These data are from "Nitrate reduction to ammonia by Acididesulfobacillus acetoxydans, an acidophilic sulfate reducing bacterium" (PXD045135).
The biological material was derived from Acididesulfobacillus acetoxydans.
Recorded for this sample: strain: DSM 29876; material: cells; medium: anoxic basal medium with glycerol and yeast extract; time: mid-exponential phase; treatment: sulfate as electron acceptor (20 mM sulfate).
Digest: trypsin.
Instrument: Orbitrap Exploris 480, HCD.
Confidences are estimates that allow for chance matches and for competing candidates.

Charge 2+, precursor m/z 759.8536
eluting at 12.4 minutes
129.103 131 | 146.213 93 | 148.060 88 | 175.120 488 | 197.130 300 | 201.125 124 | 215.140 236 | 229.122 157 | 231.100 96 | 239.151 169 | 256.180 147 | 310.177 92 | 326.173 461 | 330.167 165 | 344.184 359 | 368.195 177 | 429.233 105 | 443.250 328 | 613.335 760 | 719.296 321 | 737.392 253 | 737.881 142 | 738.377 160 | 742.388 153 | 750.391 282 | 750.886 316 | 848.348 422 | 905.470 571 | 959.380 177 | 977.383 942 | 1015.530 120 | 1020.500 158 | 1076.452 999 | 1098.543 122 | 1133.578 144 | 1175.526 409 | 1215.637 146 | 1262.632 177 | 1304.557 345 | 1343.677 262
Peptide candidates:
- LTEVVEEGRDQDE, very high
Modified residues: none | Elemental formula: C61H99N17O28 | Calculated mass: 1517.6845 Da | Mass error: +5.3 ppm | Explained intensity: 52% | Source protein: Flagellar motor switch protein FliM (DEACI_0263, A0A8S0X166) | Taxon: Acididesulfobacillus acetoxydans | Neutral mass: 1517.693 Da | Order not fixed by the main ion series: L1-T2, G8-D12
Annotation: 148.060: y1, 197.130: b2-18, 215.140: b2, 231.100: internal-TE, 326.173: b3-18, 330.167: internal-TEV, 344.184: b3, 429.233: internal-TEVV, 443.250: b4, 719.296: y6, 848.348: y7, 959.380: y8-18, 977.383: y8, 1076.452: y9, 1175.526: y10, 1304.557: y11
Looks chimeric with: VREIDNTSVTVER (2+), giving 175.120: y1, 256.180: b2, 613.335: b5, 905.470: y8, 1020.500: y9, 1133.578: y10, 1262.632: y11, 1343.677: b12